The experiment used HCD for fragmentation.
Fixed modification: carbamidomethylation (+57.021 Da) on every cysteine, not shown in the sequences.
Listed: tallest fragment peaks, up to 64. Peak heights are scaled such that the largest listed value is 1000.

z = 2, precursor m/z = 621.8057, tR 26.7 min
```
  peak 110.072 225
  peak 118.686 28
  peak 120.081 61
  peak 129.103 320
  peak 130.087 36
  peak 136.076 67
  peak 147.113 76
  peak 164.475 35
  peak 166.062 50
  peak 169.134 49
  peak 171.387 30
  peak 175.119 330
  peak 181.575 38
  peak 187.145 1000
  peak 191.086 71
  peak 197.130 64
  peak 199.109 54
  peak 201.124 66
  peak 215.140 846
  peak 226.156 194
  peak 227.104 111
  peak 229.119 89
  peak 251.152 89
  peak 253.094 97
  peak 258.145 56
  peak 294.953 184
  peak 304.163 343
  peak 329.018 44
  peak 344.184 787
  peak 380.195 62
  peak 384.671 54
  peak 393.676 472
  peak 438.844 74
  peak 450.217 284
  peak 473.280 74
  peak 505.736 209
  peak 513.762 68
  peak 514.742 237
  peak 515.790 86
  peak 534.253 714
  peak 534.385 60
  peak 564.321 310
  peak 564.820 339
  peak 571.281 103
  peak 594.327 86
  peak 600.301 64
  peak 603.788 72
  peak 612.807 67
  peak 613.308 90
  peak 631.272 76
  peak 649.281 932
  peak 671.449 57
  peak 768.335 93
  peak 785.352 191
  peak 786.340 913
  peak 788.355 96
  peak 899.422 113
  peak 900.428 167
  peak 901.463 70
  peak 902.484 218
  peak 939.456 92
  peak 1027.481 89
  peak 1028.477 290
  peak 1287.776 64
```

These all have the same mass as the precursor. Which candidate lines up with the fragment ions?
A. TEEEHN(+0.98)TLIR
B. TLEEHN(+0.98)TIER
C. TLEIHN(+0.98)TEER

The answer is C, TLEIHN(+0.98)TEER. The matched b and y ions number 2 for A, 10 for B and 15 for C.

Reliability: near certain, 99%
Ion assignments:
- 175.119: y1+ +R
- 304.163: y2+ +E
- 534.253: y4+ +TE
- 649.281: y5+ +N(+0.98)
- 786.340: y6+ +H
- 393.676: y6++
- 899.422: y7+ +I
- 450.217: y7++
- 1028.477: y8+ +E
- 514.742: y8++
- 571.281: y9++ +L
- 215.140: b2+ +TL
- 344.184: b3+ +E
- 594.327: b5+ +IH
- 939.456: b8+ +N(+0.98)TE
- 631.272: y5-H2O+
- 768.335: y6-H2O+
- 384.671: y6-H2O++
- 505.736: y8-H2O++
- 197.130: b2-H2O+
- 187.145: a2+
- 612.807: prec-H2O++
- 251.152: int(IH)
- 253.094: int(HN(+0.98))
- 380.195: int(EIH)
- 110.072: imm(H)
- 613.308: prec-H2O++ isotope